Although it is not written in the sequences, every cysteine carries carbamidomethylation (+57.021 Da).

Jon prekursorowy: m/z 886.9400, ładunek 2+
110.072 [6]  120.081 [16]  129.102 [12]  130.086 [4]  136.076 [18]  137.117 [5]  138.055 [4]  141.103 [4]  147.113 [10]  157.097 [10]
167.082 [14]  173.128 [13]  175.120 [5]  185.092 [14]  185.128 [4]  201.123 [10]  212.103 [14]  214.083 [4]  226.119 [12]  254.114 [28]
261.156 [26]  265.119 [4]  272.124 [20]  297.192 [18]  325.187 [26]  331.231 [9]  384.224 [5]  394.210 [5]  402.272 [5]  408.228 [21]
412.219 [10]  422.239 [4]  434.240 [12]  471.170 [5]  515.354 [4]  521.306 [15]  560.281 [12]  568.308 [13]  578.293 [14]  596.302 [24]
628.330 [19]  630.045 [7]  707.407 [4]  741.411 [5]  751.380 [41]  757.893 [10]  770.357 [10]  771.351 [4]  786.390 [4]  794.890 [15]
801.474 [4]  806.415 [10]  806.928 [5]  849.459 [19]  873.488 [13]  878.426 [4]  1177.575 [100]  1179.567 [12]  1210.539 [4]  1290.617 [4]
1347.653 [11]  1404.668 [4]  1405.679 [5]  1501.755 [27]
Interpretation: PSSPGGLPEEDSVLFNK
Chance of being right: 99%
PTMs: none
Theoretical neutral mass: 1771.8628 Da
Explained intensity: 61%
Bond coverage: 8 of 16
Precursor neutral mass: 1771.865 Da
Order taken from the database: P1-S2, P4-L7, P8-D11, S12-V13
Peak annotations:
y1	147.11
y2	261.16
y3	408.23
y4	521.31
y6	707.41
y10	1177.58
y14	1501.76
y14^2+	751.38
y15^2+	794.89
b2	185.09
b3	272.12
b7	596.30
y1-18	129.10
y1-17	130.09
y15-17^2+	786.39
b2-18	167.08
b3-18	254.11
b7-18	578.29
a2	157.10
a7	568.31
precursor-17^2+	878.43
PGG internal	212.10
PGGL internal	325.19
PGGLP internal	422.24
PEED internal	471.17
imm F	120.08

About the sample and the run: The sample comes from Homo sapiens. For digestion, trypsin was used. These are HCD spectra.